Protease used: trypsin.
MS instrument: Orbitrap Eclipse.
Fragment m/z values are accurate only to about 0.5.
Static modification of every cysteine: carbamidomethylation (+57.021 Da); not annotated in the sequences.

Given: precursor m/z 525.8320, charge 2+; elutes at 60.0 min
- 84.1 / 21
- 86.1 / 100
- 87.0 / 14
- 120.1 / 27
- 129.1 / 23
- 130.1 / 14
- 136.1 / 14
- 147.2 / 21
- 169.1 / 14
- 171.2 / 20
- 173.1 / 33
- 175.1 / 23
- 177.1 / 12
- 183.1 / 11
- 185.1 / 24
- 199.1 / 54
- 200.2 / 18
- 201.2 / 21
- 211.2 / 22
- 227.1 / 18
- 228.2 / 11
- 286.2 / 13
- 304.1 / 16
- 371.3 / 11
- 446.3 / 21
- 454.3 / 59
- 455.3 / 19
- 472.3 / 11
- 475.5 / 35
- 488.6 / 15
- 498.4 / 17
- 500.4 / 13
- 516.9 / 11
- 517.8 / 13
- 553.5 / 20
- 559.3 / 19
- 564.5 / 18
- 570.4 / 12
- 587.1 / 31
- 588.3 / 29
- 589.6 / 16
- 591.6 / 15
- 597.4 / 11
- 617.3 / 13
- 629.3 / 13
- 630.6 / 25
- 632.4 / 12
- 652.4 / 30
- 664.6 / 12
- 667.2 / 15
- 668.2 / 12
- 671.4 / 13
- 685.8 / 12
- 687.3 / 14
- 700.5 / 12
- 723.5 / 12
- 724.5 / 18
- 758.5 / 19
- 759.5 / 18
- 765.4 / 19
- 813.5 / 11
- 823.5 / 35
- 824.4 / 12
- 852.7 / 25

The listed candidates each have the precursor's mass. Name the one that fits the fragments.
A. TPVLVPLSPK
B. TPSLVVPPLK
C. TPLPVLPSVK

Answer: B
The number of matched b and y ions is 4 for A, 11 for B and 4 for C.

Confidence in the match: 99%
Annotated peaks: 86.1 [imm L/I], 129.1 [y1-H2O], 147.2 [y1], 171.2 [a2], 199.1 [b2], 286.2 [b3], 371.3 [a4], 454.3 [y4], 455.3 [y4 isotope], 475.5 [y9++], 498.4 [b5], 516.9 [precursor-H2O++], 553.5 [y5], 597.4 [b6], 652.4 [y6], 765.4 [y7], 852.7 [y8]